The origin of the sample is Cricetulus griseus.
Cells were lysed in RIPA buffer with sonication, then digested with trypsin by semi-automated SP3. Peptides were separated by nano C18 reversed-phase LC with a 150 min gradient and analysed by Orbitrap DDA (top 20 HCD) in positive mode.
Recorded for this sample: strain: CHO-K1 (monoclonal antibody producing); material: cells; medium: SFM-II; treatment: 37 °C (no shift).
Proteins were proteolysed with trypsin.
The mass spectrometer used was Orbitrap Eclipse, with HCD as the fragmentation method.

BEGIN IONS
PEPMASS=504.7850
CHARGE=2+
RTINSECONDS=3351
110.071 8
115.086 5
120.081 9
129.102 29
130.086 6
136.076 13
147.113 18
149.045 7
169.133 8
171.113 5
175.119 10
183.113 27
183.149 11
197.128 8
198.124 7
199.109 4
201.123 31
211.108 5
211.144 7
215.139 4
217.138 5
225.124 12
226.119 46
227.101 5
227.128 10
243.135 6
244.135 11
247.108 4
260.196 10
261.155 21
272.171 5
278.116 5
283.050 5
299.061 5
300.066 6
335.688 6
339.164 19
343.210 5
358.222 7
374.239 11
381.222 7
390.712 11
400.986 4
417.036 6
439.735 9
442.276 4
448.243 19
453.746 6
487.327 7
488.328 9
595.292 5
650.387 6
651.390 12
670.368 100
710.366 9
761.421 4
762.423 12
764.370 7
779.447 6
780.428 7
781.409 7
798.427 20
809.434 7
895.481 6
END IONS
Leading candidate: LPQPMVAPR (secure)
Calculated monoisotopic mass: 1007.5586 Da; Precursor error: -3.1 ppm; Intensity explained: 28%; Bond coverage: 7 of 8; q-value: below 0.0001; Source protein: ATP-dependent RNA helicase (Ddx24, A0A8C2LMX8); Residues: 847-855; Precursor neutral mass: 1007.555 Da; Stretches of unproven order: P4-M5
Labelled peaks: 175.119 (y1), 183.149 (a2), 211.144 (b2), 272.171 (y2), 335.688 (y6++), 343.210 (y3), 439.735 (y8-NH3++), 442.276 (y4), 448.243 (y8++), 670.368 (y6), 798.427 (y7), 895.481 (y8)